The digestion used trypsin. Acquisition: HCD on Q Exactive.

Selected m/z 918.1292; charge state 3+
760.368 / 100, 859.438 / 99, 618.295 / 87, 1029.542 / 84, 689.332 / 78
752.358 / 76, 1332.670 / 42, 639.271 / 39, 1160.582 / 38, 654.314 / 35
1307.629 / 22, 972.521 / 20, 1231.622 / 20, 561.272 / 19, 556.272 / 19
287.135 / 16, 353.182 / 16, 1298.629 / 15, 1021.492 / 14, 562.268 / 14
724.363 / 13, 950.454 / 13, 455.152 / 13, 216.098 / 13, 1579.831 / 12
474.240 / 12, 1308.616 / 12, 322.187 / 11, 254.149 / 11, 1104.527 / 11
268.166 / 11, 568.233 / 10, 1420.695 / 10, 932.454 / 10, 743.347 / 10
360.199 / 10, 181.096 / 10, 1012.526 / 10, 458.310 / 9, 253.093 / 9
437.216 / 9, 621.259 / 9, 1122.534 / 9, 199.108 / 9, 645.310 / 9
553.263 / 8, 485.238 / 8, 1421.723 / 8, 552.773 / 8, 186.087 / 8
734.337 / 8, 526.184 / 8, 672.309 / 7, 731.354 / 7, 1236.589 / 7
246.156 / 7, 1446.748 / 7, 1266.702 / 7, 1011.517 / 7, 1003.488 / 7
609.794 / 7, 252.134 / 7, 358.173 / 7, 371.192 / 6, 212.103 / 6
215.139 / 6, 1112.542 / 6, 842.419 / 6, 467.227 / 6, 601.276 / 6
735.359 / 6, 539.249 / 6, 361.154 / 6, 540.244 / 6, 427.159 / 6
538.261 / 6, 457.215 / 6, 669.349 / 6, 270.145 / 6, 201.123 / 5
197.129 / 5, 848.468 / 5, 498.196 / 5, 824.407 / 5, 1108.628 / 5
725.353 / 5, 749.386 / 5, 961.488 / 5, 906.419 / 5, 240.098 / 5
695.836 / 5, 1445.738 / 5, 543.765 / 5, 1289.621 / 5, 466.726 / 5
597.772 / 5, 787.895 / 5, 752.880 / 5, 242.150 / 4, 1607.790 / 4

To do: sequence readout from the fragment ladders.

Precursor: m/z 918.1292; charge: 3+; neutral mass: 2751.366 Da.

y ions read from the C-terminal end; the starting point is water plus a proton (19.018):
y2 246.156: +227.138 = a gap (could be A + R, or L/I + N, or Q + V, in either order)
y3 360.199: +114.043 = N
y4 474.240: +114.041 = N
y5 561.272: +87.032 = S
y6 618.295: +57.023 = G
y7 689.332: +71.037 = A
y8 760.368: +71.036 = A
y9 859.438: +99.070 = V
y10 972.521: +113.083 = L/I
y11 1029.542: +57.021 = G
y12 1160.582: +131.040 = M
y13 1231.622: +71.040 = A
y14 1332.670: +101.048 = T
y15 1445.738: +113.068 = L/I
Intact peptide (MH+) less the final y ion: 1306.64 = a gap, left open

The b-ion series, read from the N-terminus, with a start of 1.007 (one proton):
b ion 322.187: +321.180 = a gap, left open
b ion 437.216: +115.029 = D
b ion 639.271: +202.055 = a gap (could be D + S, in either order)
b ion 752.358: +113.087 = L/I
b ion 950.454: +198.096 = a gap (could be P + T, in either order)
b ion 1021.492: +71.038 = A
b ion 1122.534: +101.042 = T
b ion 1236.589: +114.055 = N
b ion 1307.629: +71.040 = A
b ion 1420.695: +113.066 = L/I

Combined: {321.180}D{202.055}L{198.096}ATNALTAMGLVAAGSNN{227.138}. These steps give only the mass of each gap. Leu and Ile weigh the same, so both are written L.

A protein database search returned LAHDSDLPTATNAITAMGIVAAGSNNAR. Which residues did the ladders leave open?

- LAH: calculated 321.180, observed 321.180
- SD: calculated 202.059, observed 202.055
- PT: calculated 198.100, observed 198.096
- AR: calculated 227.138, observed 227.138
Peptide mass: 2751.361 Da (calculated).

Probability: 0.99
Interpreted peaks:
- PT-H2O internal, 181.096
- NA internal, 186.087
- IT-H2O internal, 197.129
- PT internal, 199.108
- IT internal, 215.139
- TN internal, 216.098
- VAA internal, 242.150
- y2, 246.156
- PTA-H2O internal, 252.134
- HD internal, 253.093
- PTA internal, 270.145
- ATN internal, 287.135
- b3, 322.187
- ATNA internal, 358.173
- y3, 360.199
- TAMG internal, 361.154
- PTAT internal, 371.192
- b4, 437.216
- HDSD internal, 455.152
- y4-NH3, 457.215
- b9-H2O++, 466.726
- y4, 474.240
- PTATN internal, 485.238
- b11-H2O++, 552.773
- PTATNA internal, 556.272
- y5, 561.272
- y6-NH3, 601.276
- b12-H2O++, 609.794
- y6, 618.295
- b6-H2O, 621.259
- b6, 639.271
- b13-H2O++, 645.310
- b13++, 654.314
- y7-NH3, 672.309
- y7, 689.332
- a7, 724.363
- b7-H2O, 734.337
- y8-NH3, 743.347
- b7, 752.358
- y8, 760.368
- b16-H2O++, 787.895
- y9-NH3, 842.419
- y9, 859.438
- b9-H2O, 932.454
- b9, 950.454
- y10, 972.521
- b10-H2O, 1003.488
- y11-NH3, 1012.526
- b10, 1021.492
- y11, 1029.542
- b11-H2O, 1104.527
- b11, 1122.534
- y12, 1160.582
- y13, 1231.622
- b12, 1236.589
- b27++, 1289.621
- b13, 1307.629
- y14, 1332.670
- b14, 1420.695
- y15, 1445.738
- y15 isotope, 1446.748